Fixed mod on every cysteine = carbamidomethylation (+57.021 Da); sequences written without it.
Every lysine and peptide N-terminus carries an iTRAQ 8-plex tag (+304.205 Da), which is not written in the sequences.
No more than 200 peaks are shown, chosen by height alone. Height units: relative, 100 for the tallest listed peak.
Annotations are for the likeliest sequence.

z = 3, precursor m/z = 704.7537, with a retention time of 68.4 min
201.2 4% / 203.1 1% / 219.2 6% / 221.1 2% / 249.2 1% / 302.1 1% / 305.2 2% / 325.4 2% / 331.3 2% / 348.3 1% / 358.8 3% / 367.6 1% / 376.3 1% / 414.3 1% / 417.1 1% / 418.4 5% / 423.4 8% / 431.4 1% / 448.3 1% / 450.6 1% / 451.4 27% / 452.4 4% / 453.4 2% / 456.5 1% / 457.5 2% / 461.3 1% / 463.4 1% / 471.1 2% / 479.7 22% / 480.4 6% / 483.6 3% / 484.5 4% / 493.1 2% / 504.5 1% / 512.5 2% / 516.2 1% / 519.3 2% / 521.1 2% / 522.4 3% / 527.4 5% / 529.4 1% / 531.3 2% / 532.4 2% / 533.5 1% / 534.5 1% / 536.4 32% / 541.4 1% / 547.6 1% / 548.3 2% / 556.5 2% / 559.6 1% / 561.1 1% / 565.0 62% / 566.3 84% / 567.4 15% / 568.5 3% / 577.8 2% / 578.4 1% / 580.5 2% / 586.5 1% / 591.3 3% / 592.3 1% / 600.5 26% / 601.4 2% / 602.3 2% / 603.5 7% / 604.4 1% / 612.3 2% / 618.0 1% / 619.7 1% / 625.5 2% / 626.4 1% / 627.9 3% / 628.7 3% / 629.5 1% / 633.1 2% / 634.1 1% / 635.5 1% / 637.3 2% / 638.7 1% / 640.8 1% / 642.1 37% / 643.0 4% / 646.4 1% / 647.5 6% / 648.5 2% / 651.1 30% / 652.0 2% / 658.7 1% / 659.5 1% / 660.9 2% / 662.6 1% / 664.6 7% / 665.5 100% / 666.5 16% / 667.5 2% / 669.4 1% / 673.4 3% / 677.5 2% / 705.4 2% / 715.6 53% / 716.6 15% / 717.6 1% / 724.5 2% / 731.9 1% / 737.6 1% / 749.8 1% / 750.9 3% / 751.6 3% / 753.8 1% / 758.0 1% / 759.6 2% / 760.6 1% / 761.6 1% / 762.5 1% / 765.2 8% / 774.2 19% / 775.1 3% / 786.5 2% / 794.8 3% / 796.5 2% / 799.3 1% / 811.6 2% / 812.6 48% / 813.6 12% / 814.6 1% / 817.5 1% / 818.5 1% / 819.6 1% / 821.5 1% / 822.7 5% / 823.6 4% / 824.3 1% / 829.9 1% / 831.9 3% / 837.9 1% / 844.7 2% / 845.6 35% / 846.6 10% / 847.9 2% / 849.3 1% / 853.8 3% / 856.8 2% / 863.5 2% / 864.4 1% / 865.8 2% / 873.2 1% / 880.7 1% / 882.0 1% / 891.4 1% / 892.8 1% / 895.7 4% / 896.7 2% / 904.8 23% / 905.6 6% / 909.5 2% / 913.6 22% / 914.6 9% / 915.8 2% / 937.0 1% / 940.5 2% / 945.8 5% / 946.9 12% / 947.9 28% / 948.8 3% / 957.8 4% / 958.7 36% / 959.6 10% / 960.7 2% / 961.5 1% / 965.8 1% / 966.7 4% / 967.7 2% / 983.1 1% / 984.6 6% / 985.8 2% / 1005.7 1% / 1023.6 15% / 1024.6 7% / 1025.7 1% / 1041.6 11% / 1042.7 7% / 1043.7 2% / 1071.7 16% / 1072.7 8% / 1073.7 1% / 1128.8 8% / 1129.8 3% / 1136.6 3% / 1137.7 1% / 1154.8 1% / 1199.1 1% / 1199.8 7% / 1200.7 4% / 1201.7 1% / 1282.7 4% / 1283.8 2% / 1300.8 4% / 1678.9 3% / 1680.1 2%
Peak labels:
451.4  y1 +K
566.3  y2 +D
665.5  y3 +V
812.6  y4 +F
913.6  y5 +T
984.6  y6 +A
1041.6  y7 +G
418.4  b1 +I
532.4  b2 +N
603.5  b3 +A
845.6  b5 +LE
958.7  b6 +L
1071.7  b7 +L
536.4  b7^2
1128.8  b8 +G
565.0  b8^2
1199.8  b9 +A
600.5  b9^2
1300.8  b10 +T
651.1  b10^2
724.5  b11^2 +F
774.2  b12^2 +V
647.5  y3-H2O
895.7  y5-H2O
966.7  y6-H2O
1023.6  y7-H2O
527.4  b7-H2O^2
642.1  b10-H2O^2
715.6  b11-H2O^2
765.2  b12-H2O^2
452.4  y1 13C
567.4  y2 13C
604.4  b3 13C
666.5  y3 13C
813.6  y4 13C
846.6  b5 13C
896.7  y5-H2O 13C
914.6  y5 13C
959.6  b6 13C
967.7  y6-H2O 13C
985.8  y6 13C
1042.7  y7 13C
1072.7  b7 13C
1129.8  b8 13C
1200.7  b9 13C
Ranking:
1. INALELLGATFVDK (confidence 99%)
PTMs: only the fixed ones
Molecular formula: C83[13C]14H162N22[15N]2O27
Calculated monoisotopic mass: 2111.2452 Da
Mass error: -2.8 ppm
Explained intensity: 68%
Bond coverage: 12 of 13
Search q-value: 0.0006
Precursor neutral mass: 2111.239 Da

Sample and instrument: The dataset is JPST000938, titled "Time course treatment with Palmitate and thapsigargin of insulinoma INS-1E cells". The specimen is from Rattus rattus. Recorded for this sample: material: INS-1E insulinoma cells; strain: INS-1E. Enzyme: trypsin. Peptides were fragmented with CID and the spectra were recorded on LTQ Orbitrap Velos. Expect fragment mass errors of up to 0.5 m/z.